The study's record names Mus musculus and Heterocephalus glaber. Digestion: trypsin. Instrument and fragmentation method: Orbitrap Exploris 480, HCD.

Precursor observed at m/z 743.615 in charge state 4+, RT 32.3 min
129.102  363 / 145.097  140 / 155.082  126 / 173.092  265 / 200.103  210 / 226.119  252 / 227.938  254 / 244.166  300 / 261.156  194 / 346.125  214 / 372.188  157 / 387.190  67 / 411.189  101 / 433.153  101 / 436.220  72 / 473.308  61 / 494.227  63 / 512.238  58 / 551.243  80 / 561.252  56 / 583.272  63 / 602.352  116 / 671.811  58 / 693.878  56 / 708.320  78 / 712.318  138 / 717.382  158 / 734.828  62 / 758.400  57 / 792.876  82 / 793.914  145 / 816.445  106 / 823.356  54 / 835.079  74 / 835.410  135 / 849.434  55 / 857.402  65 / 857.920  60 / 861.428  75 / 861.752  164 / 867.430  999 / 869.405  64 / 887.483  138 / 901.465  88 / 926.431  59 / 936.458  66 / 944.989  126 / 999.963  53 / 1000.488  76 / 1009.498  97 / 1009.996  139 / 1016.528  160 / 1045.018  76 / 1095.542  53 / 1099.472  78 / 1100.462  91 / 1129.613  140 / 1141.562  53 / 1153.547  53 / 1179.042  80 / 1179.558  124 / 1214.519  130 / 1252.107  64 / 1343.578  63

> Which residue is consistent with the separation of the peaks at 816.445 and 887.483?
That is a gap of 71.038, so it matches alanine (A) (residue mass 71.037).

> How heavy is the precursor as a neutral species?
Multiplying (m/z − 1.00728) by 4 gives a neutral mass of 2970.431 Da.

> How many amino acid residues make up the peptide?
Its length is 28 residues.

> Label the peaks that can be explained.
[(244.166, "y2 +PK"), (473.308, "y4 +TK"), (602.352, "y5 +E"), (717.382, "y6 +D"), (816.445, "y7 +V"), (887.483, "y8 +A"), (1016.528, "y9 +E"), (1129.613, "y10 +L"), (693.878, "y12^2 +EK"), (758.400, "y13^2 +E"), (793.914, "y14^2 +A"), (901.465, "y16^2 +SQ"), (1009.498, "y18^2 +ES"), (1045.018, "y19^2 +A"), (1095.542, "y20^2 +T"), (1252.107, "y23^2 +PTD"), (835.079, "y23^3"), (867.430, "y24^3 +P"), (173.092, "b2 +AT"), (372.188, "b4 +AQ"), (129.102, "y1-H2O"), (849.434, "y15-NH3^2"), (1000.488, "y18-H2O^2"), (155.082, "b2-H2O"), (226.119, "b3-H2O"), (145.097, "a2"), (200.103, "AQ internal"), (346.125, "DET internal"), (387.190, "EEK internal"), (411.189, "PPTD internal"), (512.238, "PPTDT internal"), (583.272, "PPTDTA internal"), (835.410, "y23^3 M+1"), (1009.996, "y18^2 M+1")]

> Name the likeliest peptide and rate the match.
1. ATAQPPTDTAESSQAEEKLEAVDETKPK - very high, 99%

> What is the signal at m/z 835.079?
m/z 835.079 is assigned as y23^3, that is, the last 23 residues (PTDTAESSQAEEKLEAVDETKPK), charge 3+.

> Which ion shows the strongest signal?
m/z 867.430 is labelled y24^3, which refers to the last 24 residues (PPTDTAESSQAEEKLEAVDETKPK), charge 3+.

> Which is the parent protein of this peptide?
Neuromodulin (GW7_08236, G5AMX0, Heterocephalus glaber), residues 254 to 281; number of other genes with the same peptide: 1.

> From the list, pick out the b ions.
b2 and b4.